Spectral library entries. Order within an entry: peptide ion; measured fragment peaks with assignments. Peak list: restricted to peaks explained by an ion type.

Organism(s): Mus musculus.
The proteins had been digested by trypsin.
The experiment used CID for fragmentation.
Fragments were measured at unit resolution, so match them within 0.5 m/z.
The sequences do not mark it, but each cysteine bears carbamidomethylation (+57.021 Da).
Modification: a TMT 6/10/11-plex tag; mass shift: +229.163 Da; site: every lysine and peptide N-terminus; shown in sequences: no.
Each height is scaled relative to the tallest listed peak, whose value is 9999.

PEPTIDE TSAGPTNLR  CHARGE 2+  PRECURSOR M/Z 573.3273
564.24 <9999> = prec-H2O²⁺
815.19 <3720> = y8
858.19 <2780> = b7
971.27 <2527> = b8
546.22 <2519> = b4
489.26 <2250> = b3
657.15 <1860> = y6
744.16 <1699> = b6
728.37 <1459> = y7
331.18 <1420> = b1
418.14 <1237> = b2
486.11 <1201> = y4-NH3
600.22 <862> = y5
175.07 <685> = y1
303.15 <627> = a1
271.13 <627> = y2-NH3
471.10 <544> = b3-H2O
658.02 <533> = y6 isotope
547.23 <530> = b4 isotope
288.19 <508> = y2
859.12 <492> = b7 isotope
385.15 <476> = y3-NH3
816.19 <459> = y8 isotope
972.33 <439> = b8 isotope
726.11 <389> = b6-H2O
461.19 <372> = a3
953.23 <342> = b8-H2O
P(correct): 99%

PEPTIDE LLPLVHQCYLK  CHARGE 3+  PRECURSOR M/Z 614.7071
539.45 <9999> = y6²⁺
765.25 <9424> = b5
812.18 <8507> = y4
515.73 <7525> = b7²⁺
595.95 <6862> = b8²⁺
588.87 <6000> = y7²⁺
766.40 <5946> = b5 isotope
376.22 <5298> = y1
652.20 <5200> = y3
677.51 <5192> = b9²⁺
489.30 <4574> = y2
734.16 <4526> = b10²⁺
451.73 <4377> = b6²⁺
902.31 <3970> = b6
940.21 <3600> = y5
694.09 <2589> = y9²⁺
666.31 <2394> = b4
653.29 <2163> = y3 isotope
903.36 <2094> = b6 isotope
470.88 <1600> = y5²⁺
750.58 <1281> = y10²⁺
377.16 <1096> = y1 isotope
490.28 <1090> = y2 isotope
P(correct): 99%

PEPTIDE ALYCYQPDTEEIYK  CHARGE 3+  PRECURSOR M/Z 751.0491
857.11 <9999> = b12²⁺
539.14 <5304> = y2
938.39 <2476> = b13²⁺
800.78 <2136> = b11²⁺
612.38 <2020> = y8²⁺
376.20 <1990> = y1
540.13 <1960> = y2 isotope
1028.15 <1509> = b6
1029.18 <1233> = b6 isotope
652.20 <640> = y3
737.14 <455> = b4
791.16 <404> = b11-H2O²⁺
745.02 <373> = prec-H2O³⁺
671.38 <344> = b9²⁺
781.26 <323> = y4
1223.43 <266> = y8
377.12 <198> = y1 isotope
P(correct): 99%